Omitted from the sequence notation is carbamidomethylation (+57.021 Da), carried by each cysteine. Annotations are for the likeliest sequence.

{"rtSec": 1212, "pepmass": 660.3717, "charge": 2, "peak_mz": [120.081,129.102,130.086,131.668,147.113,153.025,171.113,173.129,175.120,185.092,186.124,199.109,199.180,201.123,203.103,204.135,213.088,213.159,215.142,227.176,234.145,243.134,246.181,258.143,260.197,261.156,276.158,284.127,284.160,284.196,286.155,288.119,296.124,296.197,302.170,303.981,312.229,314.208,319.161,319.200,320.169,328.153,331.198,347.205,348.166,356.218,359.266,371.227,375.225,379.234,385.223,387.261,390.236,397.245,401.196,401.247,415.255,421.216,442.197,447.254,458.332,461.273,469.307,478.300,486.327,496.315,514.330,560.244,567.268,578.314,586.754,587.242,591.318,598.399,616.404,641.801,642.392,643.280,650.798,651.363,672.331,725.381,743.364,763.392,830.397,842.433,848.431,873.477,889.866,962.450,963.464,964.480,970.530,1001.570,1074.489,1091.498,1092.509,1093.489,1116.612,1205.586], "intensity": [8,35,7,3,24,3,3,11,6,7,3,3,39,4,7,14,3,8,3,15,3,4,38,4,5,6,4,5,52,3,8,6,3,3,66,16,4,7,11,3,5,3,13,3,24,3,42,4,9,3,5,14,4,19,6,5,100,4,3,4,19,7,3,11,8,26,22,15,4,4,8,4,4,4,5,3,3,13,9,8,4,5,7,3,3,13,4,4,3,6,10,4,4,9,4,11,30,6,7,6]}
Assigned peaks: y1 at 147.113 | y2 at 204.135 | y3 at 319.161 | y4 at 447.254 | b3 at 421.216 | b7 at 873.477 | b8 at 1001.570 | b9 at 1116.612 | y1-18 at 129.102 | y1-17 at 130.086 | y2-18 at 186.124 | b6-17 at 743.364 | b10-18^2 at 578.314 | precursor-18^2 at 651.363
Best match: TYRPELIKDGK
Estimated confidence: probable
Other contenders: none
Formula: C59H98N16O18
Precursor error: +3.3 ppm
Matched intensity: 13%
Bonds covered: 5 of 10
Organism: Homo sapiens
Order taken from the database: T1-R3, P4-I7

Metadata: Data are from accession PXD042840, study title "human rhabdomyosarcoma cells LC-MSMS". The sample under study is from Homo sapiens. The sample: run type: blank. The proteins underwent trypsin digestion. The fragmentation method was HCD, and the measurements were made on Q Exactive HF.